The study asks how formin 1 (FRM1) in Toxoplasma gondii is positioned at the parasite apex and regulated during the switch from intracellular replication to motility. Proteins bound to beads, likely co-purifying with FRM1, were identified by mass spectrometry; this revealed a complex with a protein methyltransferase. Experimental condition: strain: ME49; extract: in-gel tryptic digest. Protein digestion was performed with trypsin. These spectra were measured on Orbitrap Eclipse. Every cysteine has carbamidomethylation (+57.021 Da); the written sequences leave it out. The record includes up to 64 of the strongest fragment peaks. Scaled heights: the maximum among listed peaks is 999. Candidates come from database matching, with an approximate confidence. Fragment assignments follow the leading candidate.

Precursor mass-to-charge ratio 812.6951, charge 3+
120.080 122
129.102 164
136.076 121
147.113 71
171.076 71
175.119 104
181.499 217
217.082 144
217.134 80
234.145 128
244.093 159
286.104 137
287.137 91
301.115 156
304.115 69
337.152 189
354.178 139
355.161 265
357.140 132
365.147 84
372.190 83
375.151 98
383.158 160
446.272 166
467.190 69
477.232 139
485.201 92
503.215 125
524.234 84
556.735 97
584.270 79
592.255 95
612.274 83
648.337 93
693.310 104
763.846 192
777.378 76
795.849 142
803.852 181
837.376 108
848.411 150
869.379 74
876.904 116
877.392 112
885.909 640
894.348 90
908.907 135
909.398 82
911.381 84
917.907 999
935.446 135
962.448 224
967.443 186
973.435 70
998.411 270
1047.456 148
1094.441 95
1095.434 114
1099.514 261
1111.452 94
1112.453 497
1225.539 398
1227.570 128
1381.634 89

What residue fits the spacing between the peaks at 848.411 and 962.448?
Here the gap is 114.037, a match for asparagine (N) with its residue mass of 114.043.

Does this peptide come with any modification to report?
Yes, oxidation on M10.

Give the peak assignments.
y1 +R at 175.119; y4 +AVT at 446.272; y6 +SD at 648.337; y7 +E at 777.378; y8 +A at 848.411; y9 +N at 962.448; y10 +H at 1099.514; y11 +Q at 1227.570; y14²⁺ +SM(+15.99)E at 795.849; y15²⁺ +F at 869.379; y16²⁺ +P at 917.907; y17²⁺ +V at 967.443; b2 +TD at 217.082; b3 +S at 304.115; b4 +A at 375.151; b5 +Q at 503.215; y14-CH4SO²⁺ at 763.846; y15-CH4SO²⁺ at 837.376; y16-CH4SO²⁺ at 885.909; y16-H2O²⁺ at 908.907; y16-NH3²⁺ at 909.398; y17-CH4SO²⁺ at 935.446; b3-H2O at 286.104; b4-H2O at 357.140; b5-H2O at 485.201; b6-H2O at 584.270; internal SAQ at 287.137; imm F at 120.080

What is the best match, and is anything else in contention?
TDSAQVPFSM(+15.99)EQHNAESDAVTR
Match probability: 0.99

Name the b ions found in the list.
b2, b3, b4 and b5.

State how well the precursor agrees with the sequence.
-1.0 ppm, based on a calculated m/z of 812.6959.

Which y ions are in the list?
y1, y4, y6, y7, y8, y9, y10, y11, y14, y15, y16 and y17.